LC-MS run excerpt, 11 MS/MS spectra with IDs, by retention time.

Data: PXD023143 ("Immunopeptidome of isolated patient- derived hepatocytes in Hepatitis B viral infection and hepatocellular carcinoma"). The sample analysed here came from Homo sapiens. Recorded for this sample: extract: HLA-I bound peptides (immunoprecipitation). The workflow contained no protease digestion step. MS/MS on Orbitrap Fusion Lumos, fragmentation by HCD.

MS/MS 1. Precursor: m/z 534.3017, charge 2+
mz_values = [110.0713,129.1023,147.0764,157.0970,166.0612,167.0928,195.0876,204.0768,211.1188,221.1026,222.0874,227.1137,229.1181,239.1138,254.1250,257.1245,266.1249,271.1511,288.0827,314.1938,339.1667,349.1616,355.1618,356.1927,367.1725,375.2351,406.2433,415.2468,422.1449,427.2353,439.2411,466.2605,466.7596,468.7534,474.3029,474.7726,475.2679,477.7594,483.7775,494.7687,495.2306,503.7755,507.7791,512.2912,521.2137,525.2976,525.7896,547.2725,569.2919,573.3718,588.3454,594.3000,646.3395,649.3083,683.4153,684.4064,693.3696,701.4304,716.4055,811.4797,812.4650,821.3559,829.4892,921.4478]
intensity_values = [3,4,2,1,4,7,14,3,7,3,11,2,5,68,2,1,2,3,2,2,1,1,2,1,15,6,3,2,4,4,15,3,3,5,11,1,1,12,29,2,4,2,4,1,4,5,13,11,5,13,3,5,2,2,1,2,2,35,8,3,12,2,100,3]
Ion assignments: 375.2351 y3, 474.3029 y4, 573.3718 y5, 701.4304 y6, 829.4892 y7, 415.2468 y7(2+), 483.7775 y8(2+), 239.1138 b2, 367.1725 b3, 495.2306 b4, 594.3000 b5, 693.3696 b6, 468.7534 b8(2+), 683.4153 y6-H2O, 684.4064 y6-NH3, 811.4797 y7-H2O, 812.4650 y7-NH3, 406.2433 y7-H2O(2+), 474.7726 y8-H2O(2+), 475.2679 y8-NH3(2+), 221.1026 b2-H2O, 349.1616 b3-H2O, 211.1188 a2, 525.2976 prec-H2O(2+), 525.7896 prec-NH3(2+), 257.1245 int(QQ), 266.1249 int(HQ), 356.1927 int(QQV), 110.0713 imm H
Candidate: THQQVVSRI
Match confidence: 99%
Explained intensity: 70%; Source protein: Na(+)/H(+) exchange regulatory cofactor NHE-RF1 (NHERF1, O14745); Residues: 71-79; Observed mass: 1066.589 Da

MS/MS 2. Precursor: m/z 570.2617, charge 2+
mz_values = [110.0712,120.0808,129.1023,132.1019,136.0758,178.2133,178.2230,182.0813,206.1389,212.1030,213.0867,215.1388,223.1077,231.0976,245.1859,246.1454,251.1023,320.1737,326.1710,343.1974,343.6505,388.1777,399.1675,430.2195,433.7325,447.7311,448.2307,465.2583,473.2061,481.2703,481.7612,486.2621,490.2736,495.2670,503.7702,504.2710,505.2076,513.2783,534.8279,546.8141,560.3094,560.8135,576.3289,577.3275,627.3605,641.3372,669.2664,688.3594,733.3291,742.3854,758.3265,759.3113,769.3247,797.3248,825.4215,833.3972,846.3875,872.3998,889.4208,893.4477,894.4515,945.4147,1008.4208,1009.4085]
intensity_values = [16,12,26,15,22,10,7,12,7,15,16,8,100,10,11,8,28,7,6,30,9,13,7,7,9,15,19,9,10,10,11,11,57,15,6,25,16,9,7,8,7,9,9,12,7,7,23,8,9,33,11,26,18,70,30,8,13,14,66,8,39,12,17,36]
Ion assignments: 132.1019 y1, 246.1454 y2, 343.1974 y3, 627.3605 y5, 742.3854 y6, 889.4208 y7, 251.1023 b2, 669.2664 b5, 797.3248 b6, 399.1675 b6(2+), 1008.4208 b8, 326.1710 y3-NH3, 825.4215 y7-CH4SO, 872.3998 y7-NH3, 733.3291 b6-CH4SO, 223.1077 a2, 769.3247 a6, 136.0758 imm Y
Candidate: SYM(ox)DRQPNL
Match confidence: 99%
Explained intensity: 45%; Source protein: Antigen peptide transporter 2 (TAP2, Q03519); Residues: 445-453; Observed mass: 1138.509 Da

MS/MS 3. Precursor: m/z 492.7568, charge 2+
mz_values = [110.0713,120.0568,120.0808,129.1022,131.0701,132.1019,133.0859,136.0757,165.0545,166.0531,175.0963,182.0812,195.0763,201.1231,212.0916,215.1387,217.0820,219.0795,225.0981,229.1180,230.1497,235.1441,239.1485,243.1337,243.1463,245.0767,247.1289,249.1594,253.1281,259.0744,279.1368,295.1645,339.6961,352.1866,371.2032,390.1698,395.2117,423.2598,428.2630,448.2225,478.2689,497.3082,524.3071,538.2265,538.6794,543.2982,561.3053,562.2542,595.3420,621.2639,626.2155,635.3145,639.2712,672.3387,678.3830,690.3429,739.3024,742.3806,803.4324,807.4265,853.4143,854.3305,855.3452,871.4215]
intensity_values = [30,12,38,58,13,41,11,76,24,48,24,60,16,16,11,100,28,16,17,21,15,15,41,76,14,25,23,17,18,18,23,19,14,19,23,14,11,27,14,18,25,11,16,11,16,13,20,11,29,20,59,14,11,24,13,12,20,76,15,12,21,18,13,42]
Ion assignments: 182.0812 y1, 295.1645 y2, 423.2598 y3, 524.3071 y4, 595.3420 y5, 742.3806 y6, 871.4215 y7, 243.1337 b2, 390.1698 b3, 562.2542 b5, 690.3429 b6, 803.4324 b7, 678.3830 y6-CH4SO, 807.4265 y7-CH4SO, 853.4143 y7-H2O, 672.3387 b6-H2O, 215.1387 a2, 448.2225 int(M(ox)ATK), 136.0757 imm Y
Candidate: IEM(ox)ATKLY
Match confidence: 99%
Explained intensity: 41%; Source protein: Unconventional myosin-Ib (MYO1B, O43795); Residues: 1071-1078; Observed mass: 983.499 Da

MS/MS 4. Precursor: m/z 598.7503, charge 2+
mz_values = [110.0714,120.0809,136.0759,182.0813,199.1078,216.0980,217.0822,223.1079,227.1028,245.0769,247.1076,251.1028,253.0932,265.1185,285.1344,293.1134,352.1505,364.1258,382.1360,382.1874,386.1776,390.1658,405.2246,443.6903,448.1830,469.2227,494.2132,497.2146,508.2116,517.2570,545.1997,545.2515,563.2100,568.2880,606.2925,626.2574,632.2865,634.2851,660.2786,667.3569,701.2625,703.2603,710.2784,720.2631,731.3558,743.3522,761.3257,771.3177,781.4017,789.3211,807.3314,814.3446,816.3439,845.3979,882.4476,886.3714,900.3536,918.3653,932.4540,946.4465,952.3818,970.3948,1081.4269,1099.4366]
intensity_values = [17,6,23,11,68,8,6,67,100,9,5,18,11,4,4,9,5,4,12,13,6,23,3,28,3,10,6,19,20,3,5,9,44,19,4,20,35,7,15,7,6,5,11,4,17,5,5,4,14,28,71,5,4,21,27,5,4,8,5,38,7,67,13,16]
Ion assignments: 182.0813 y1, 563.2100 y4, 710.2784 y5, 807.3314 y6, 970.3948 y7, 1099.4366 y8, 227.1028 b2, 390.1658 b3, 634.2851 b5, 386.1776 b6(2+), 886.3714 b7, 443.6903 b7(2+), 508.2116 b8(2+), 293.1134 y2-H2O, 545.1997 y4-H2O, 789.3211 y6-H2O, 952.3818 y7-H2O, 1081.4269 y8-H2O, 199.1078 a2, 606.2925 a5, 217.0822 int(DE-CO), 245.0769 int(DE), 253.0932 int(HD), 285.1344 int(FH), 364.1258 int(HDE-H2O), 382.1360 int(HDE), 382.1874 int(PFH), 497.2146 int(PFHD), 545.2515 int(YPFH), 626.2574 int(PFHDE), 110.0714 imm H, 120.0809 imm F, 136.0759 imm Y
Candidate: PEYPFHDEY
Match confidence: 99%
Explained intensity: 65%; Source protein: Aldo-keto reductase family 1 member D1 (AKR1D1, P51857); Residues: 318-326; Observed mass: 1195.486 Da
Likely interfering peptide: SYTNVYRM(ox)F/2 at m/z 598.78, with 251.1028 b2, 352.1505 b3, 469.2227 y3, 632.2865 y4, 731.3558 y5, 845.3979 y6, 946.4465 y7

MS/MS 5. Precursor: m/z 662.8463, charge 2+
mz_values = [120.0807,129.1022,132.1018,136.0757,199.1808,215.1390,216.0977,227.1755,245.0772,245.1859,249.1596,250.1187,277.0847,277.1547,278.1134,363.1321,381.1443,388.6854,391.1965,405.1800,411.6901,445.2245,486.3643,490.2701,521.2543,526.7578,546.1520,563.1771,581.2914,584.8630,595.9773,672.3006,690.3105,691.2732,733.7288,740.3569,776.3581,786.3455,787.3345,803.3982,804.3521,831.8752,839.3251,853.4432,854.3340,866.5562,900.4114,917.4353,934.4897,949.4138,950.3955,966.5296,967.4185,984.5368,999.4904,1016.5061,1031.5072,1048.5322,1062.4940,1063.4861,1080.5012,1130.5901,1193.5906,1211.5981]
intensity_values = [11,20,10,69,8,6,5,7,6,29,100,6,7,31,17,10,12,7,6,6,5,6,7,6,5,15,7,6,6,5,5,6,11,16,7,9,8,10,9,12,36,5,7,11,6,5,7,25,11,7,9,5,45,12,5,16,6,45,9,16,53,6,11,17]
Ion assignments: 132.1018 y1, 245.1859 y2, 486.3643 y4, 934.4897 y8, 1048.5322 y9, 1211.5981 y10, 277.1547 b2, 391.1965 b3, 839.3251 b7, 967.4185 b8, 1080.5012 b9, 1193.5906 b10, 227.1755 y2-H2O, 984.5368 y9-CH4SO, 1031.5072 y9-NH3, 949.4138 b8-H2O, 950.3955 b8-NH3, 1016.5061 b9-CH4SO, 1062.4940 b9-H2O, 249.1596 a2, 250.1187 int(YN-CO), 277.0847 int(M(ox)E), 278.1134 int(YN), 405.1800 int(M(ox)EK), 136.0757 imm Y
Candidate: IYNGDM(ox)EKILL
Match confidence: 99%
Explained intensity: 60%; Source protein: BCL2/adenovirus E1B 19 kDa protein-interacting protein 3 (BNIP3, Q12983); Residues: 38-48; Observed mass: 1323.678 Da

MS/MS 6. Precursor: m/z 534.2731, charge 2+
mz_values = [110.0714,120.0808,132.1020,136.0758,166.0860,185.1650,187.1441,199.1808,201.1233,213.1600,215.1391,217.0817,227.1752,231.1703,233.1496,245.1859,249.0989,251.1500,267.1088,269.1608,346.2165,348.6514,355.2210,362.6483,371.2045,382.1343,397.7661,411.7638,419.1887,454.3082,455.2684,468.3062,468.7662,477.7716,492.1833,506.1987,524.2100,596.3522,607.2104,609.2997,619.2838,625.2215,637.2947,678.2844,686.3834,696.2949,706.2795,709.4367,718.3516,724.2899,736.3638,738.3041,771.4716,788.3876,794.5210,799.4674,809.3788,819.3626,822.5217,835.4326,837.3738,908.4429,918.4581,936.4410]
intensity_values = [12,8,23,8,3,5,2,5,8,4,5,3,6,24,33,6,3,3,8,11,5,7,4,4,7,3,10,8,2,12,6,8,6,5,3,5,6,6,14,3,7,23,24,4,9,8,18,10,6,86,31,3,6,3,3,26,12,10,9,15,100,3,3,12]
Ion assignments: 132.1020 y1, 231.1703 y2, 267.1088 b2, 382.1343 b3, 625.2215 b5, 724.2899 b6, 362.6483 b6(2+), 837.3738 b7, 419.1887 b7(2+), 936.4410 b8, 213.1600 y2-H2O, 249.0989 b2-H2O, 492.1833 b4-H2O, 607.2104 b5-H2O, 706.2795 b6-H2O, 819.3626 b7-H2O, 696.2949 a6, 809.3788 a7, 908.4429 a8, 110.0714 imm H
Candidate: EHDQDVLVL
Match confidence: 99%
Explained intensity: 51%; Source protein: Rap guanine nucleotide exchange factor 4 (RAPGEF4, Q8WZA2); Residues: 469-477; Observed mass: 1066.532 Da

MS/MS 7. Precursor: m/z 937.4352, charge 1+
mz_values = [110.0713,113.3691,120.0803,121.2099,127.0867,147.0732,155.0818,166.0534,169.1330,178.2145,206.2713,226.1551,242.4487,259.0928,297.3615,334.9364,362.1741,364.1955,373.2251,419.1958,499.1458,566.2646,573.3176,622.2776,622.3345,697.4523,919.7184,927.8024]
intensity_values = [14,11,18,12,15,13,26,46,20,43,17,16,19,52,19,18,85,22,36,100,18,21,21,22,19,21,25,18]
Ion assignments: 166.0534 y1, 362.1741 y3, 419.1958 y4, 566.2646 y5, 259.0928 b2, 127.0867 int(GP-CO), 155.0818 int(GP), 120.0803 imm F
Candidate: EEIFGPVM(ox)
Match confidence: 99%
Explained intensity: 47%; Observed mass: 936.428 Da

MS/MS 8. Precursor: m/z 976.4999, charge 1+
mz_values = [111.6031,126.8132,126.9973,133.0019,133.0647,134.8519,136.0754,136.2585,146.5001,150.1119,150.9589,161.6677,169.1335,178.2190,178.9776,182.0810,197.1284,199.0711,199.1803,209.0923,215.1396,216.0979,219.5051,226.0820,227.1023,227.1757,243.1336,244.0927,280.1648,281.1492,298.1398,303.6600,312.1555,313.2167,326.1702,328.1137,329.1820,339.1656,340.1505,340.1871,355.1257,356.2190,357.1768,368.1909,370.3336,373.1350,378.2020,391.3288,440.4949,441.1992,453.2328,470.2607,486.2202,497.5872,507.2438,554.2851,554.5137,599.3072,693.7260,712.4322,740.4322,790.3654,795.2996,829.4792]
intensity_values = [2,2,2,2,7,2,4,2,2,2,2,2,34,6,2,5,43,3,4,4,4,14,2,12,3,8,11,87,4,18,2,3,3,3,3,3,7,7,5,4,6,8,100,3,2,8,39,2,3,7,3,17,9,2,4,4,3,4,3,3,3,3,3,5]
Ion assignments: 182.0810 y1, 281.1492 y2, 378.2020 y3, 507.2438 y4, 244.0927 b2, 357.1768 b3, 470.2607 b4, 599.3072 b5, 453.2328 b4-NH3, 216.0979 a2, 329.1820 a3, 169.1335 int(PV-CO), 197.1284 int(PV), 199.1803 int(II-CO), 209.0923 int(EP-H2O), 215.1396 int(EI-CO), 227.1023 int(EP), 227.1757 int(II), 243.1336 int(EI), 326.1702 int(EPV), 340.1871 int(IEP), 356.2190 int(EII), 136.0754 imm Y
Candidate: NEIIEPVY
Match confidence: 99%
Explained intensity: 74%; Source protein: Probable C-mannosyltransferase DPY19L4 (DPY19L4, Q7Z388); Residues: 155-162; Observed mass: 975.493 Da

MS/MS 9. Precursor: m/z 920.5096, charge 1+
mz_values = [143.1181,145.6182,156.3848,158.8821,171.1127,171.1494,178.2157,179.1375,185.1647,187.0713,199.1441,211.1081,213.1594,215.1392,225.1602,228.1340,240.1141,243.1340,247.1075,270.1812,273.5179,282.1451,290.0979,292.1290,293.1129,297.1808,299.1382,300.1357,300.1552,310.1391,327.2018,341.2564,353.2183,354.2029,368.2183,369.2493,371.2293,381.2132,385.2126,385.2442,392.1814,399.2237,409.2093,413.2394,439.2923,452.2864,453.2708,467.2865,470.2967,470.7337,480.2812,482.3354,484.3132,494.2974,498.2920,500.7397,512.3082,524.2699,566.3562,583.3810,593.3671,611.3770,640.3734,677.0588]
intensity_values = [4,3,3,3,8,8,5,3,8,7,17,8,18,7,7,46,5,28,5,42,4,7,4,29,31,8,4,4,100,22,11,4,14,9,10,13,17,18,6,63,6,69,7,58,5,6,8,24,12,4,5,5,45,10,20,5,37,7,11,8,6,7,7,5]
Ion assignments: 310.1391 y2, 409.2093 y3, 243.1340 b2, 300.1552 b3, 413.2394 b4, 512.3082 b5, 611.3770 b6, 292.1290 y2-H2O, 494.2974 b5-H2O, 593.3671 b6-H2O, 215.1392 a2, 385.2442 a4, 484.3132 a5, 583.3810 a6, 270.1812 int(GLV), 327.2018 int(VVQ), 369.2493 int(GLVV), 399.2237 int(EGLV)
Candidate: LEGLVVQY
Match confidence: 99%
Explained intensity: 57%; Source protein: DNA-directed RNA polymerase I subunit RPA1 (POLR1A, O95602); Residues: 996-1003; Observed mass: 919.502 Da

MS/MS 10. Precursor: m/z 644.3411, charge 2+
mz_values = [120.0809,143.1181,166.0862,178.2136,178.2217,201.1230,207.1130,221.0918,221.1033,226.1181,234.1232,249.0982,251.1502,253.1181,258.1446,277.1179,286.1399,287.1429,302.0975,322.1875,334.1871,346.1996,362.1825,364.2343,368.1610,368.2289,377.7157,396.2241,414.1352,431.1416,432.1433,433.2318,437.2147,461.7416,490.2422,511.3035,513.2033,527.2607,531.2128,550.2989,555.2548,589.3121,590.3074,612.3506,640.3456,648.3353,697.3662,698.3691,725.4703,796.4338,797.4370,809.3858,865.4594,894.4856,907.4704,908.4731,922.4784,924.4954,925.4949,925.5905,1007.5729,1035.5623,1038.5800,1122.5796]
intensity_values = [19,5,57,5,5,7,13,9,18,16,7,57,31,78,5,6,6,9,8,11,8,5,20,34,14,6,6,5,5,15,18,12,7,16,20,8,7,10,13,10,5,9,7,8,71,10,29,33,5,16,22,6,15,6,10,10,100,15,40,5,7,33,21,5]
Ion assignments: 166.0862 y1, 253.1181 y2, 648.3353 y6, 251.1502 b2, 364.2343 b3, 511.3035 b4, 640.3456 b5, 865.4594 b7, 433.2318 b7(2+), 922.4784 b8, 461.7416 b8(2+), 1035.5623 b9, 612.3506 a5, 894.4856 a8, 1007.5729 a9, 201.1230 int(IS), 226.1181 int(PQ), 258.1446 int(GIS), 277.1179 int(FE), 396.2241 int(PQGI), 527.2607 int(HIFE), 120.0809 imm F
Candidate: IHIFEPQGISF
Match confidence: 99%
Explained intensity: 50%; Observed mass: 1286.668 Da

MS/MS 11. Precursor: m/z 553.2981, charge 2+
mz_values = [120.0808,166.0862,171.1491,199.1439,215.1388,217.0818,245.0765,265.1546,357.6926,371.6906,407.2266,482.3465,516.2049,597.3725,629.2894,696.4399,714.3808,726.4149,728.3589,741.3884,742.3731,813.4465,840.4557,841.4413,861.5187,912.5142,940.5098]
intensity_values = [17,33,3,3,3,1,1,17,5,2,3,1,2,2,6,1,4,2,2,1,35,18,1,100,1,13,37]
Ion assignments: 166.0862 y1, 265.1546 y2, 861.5187 y7, 245.0765 b2, 516.2049 b4, 629.2894 b5, 742.3731 b6, 371.6906 b6(2+), 841.4413 b7, 940.5098 b8, 217.0818 a2, 714.3808 a6, 813.4465 a7, 912.5142 a8, 171.1491 int(VV-CO), 199.1439 int(VV), 482.3465 int(RLLV), 120.0808 imm F
Candidate: DEDRLLVVF
Match confidence: 99%
Explained intensity: 94%; Source protein: Ubiquitin carboxyl-terminal hydrolase 34 (USP34, Q70CQ2); Residues: 2956-2964; Observed mass: 1104.582 Da